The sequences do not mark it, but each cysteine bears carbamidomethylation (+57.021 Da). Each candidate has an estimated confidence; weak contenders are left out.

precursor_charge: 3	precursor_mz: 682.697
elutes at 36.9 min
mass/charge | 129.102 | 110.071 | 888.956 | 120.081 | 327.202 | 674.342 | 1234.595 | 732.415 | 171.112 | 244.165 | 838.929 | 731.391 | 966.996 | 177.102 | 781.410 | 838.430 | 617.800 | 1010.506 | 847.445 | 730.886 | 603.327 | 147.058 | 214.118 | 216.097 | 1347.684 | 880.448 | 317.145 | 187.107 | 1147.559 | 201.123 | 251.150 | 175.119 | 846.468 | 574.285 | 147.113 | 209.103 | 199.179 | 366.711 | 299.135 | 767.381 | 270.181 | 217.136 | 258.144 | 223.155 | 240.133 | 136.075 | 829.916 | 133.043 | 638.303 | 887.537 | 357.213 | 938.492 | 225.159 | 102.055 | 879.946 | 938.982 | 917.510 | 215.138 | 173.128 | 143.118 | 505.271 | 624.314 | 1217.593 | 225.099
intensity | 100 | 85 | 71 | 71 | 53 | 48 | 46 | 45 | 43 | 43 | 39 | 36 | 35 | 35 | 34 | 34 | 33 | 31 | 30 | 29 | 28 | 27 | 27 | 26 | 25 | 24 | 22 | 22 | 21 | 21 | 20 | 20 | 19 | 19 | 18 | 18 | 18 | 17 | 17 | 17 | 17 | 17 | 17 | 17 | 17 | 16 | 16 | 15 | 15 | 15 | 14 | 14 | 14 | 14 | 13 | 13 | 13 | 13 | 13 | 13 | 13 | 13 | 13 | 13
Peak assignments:
147.113: y1
244.165: y2
732.415: y6
366.711: y6 2+
847.445: y7
1010.506: y8
1147.559: y9
574.285: y9 2+
1234.595: y10
617.800: y10 2+
1347.684: y11
674.342: y11 2+
730.886: y12 2+
781.410: y13 2+
838.430: y14 2+
888.956: y15 2+
938.492: y16 2+
966.996: y17 2+
171.112: b2
270.181: b3
129.102: y1-H2O
829.916: y14-NH3 2+
879.946: y15-H2O 2+
880.448: y15-NH3 2+
143.118: a2
173.128: internal VT-CO
201.123: internal VT
215.138: internal TI
216.097: internal TN
225.099: internal SH
240.133: internal GVT-H2O
258.144: internal GVT
299.135: internal TNT-H2O
317.145: internal TNT
110.071: H immonium
120.081: F immonium
136.075: Y immonium
731.391: y12 2+ M+1
838.929: y14 2+ M+1
Ranking:
1. LGVTNTIISHYDGRQFPK 99%
Protein match: 28S rRNA (cytosine(4447)-C(5))-methyltransferase (NOP2, P46087); Position in protein: 432-449; Order not shown by the fragments: G13-F16

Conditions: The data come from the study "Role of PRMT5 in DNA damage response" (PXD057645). The biological material was derived from Homo sapiens. Sample conditions: treatment: untreated. The protein sample was treated with trypsin for digestion. Acquired on Orbitrap Exploris 240 with HCD.